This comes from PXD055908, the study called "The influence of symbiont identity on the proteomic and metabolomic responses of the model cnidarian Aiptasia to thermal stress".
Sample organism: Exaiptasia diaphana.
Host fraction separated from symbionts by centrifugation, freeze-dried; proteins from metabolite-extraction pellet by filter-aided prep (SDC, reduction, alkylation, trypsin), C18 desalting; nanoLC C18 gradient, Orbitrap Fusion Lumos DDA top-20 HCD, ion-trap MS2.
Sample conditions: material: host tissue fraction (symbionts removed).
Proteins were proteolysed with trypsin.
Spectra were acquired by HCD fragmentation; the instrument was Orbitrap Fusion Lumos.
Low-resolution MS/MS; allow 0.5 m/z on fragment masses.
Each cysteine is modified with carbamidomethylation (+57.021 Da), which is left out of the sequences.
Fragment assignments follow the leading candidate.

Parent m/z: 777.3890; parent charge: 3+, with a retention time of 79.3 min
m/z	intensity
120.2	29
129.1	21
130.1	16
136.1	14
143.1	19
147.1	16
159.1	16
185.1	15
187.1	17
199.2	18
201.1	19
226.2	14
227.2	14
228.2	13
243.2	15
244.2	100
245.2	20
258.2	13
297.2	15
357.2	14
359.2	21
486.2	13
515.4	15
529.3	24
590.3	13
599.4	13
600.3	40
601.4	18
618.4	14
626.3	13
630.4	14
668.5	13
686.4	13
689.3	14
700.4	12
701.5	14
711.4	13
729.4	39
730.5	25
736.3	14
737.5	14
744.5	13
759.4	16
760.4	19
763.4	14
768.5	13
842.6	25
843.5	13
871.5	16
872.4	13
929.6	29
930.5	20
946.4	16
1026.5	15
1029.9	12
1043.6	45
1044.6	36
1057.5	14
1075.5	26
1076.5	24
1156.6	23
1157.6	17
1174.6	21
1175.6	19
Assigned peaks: {"147.1": "y1 +K", "244.2": "y2 +P", "359.2": "y3 +D", "529.3": "y5 +GI", "600.3": "y6 +A", "729.4": "y7 +E", "842.6": "y8 +L", "929.6": "y9 +S", "1043.6": "y10 +N", "1156.6": "y11 +I", "618.4": "b6", "689.3": "b7 +A", "946.4": "b10 +SIG", "1075.5": "b11 +E", "1174.6": "b12 +V", "701.5": "b14²⁺ +IN", "129.1": "y1-H2O", "226.2": "y2-H2O", "711.4": "y7-H2O", "1026.5": "y10-NH3", "871.5": "b9-H2O", "1057.5": "b11-H2O", "143.1": "a2", "590.3": "a6", "601.4": "y6 13C", "843.5": "y8 13C", "930.5": "y9 13C", "1044.6": "y10 13C", "1157.6": "y11 13C", "1175.6": "b12 13C"}
Candidate sequences:
* GIGTECASIGEVINSLEAGIDPK (confident, 99%)
Formula: C98H164N26O37S; Calculated mass: 2329.1471 Da; Bond coverage: 14 of 22; Source protein: Orn/DAP/Arg decarboxylase 2 N-terminal domain-containing protein (A0A913XHZ9); Observed mass: 2329.145 Da